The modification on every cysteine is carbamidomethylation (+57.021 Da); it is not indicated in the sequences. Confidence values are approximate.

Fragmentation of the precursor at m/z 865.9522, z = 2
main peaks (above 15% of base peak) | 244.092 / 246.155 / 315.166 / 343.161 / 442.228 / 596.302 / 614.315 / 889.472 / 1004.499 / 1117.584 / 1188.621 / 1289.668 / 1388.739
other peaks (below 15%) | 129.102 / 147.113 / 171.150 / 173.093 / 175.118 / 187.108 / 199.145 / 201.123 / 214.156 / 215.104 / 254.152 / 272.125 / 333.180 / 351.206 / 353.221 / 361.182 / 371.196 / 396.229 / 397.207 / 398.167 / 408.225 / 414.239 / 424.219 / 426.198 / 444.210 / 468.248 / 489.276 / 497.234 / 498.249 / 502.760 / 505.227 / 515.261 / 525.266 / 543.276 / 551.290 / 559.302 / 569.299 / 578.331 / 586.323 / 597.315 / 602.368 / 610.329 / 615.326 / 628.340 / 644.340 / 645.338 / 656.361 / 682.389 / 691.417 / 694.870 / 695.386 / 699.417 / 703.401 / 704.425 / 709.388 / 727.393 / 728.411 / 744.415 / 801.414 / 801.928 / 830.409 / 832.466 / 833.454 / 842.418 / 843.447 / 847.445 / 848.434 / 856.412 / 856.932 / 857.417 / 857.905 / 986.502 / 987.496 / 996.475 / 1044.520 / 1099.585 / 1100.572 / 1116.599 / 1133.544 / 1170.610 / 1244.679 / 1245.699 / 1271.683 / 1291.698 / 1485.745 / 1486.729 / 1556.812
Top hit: AGDVVTALN(deam)GETIKDAR
Certainty: very high, 99%
Alternatives: n/a
Error: +3.0 ppm; Stretches of unproven order: A1-G2, G10-E11
Peaks accounted for:
m/z 171.150: int(VV-CO)
m/z 173.093: int(TA)
m/z 175.118: y1
m/z 187.108: int(DV-CO)
m/z 199.145: int(VV)
m/z 201.123: int(VT)
m/z 215.104: int(DV)
m/z 244.092: b3
m/z 246.155: y2
m/z 272.125: int(GDV)
m/z 315.166: a4
m/z 343.161: b4
m/z 361.182: y3
m/z 424.219: b5-H2O
m/z 442.228: b5
m/z 489.276: y4
m/z 525.266: b6-H2O
m/z 543.276: b6
m/z 559.302: y10++
m/z 596.302: b7-H2O
m/z 602.368: y5
m/z 614.315: b7
m/z 645.338: y12++
m/z 694.870: y13++
m/z 703.401: y6
m/z 709.388: b8-H2O
m/z 727.393: b8
m/z 744.415: y14++
m/z 801.928: y15++
m/z 842.418: b9
m/z 889.472: y8
m/z 1004.499: y9
m/z 1099.585: y10-H2O
m/z 1117.584: y10
m/z 1170.610: y11-H2O
m/z 1188.621: y11
m/z 1289.668: y12
m/z 1388.739: y13
m/z 1485.745: b15

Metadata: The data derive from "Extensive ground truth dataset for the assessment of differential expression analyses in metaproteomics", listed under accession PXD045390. The peptides come from proteins digested with trypsin. MS instrument: Orbitrap Exploris 480 | fragmentation: HCD.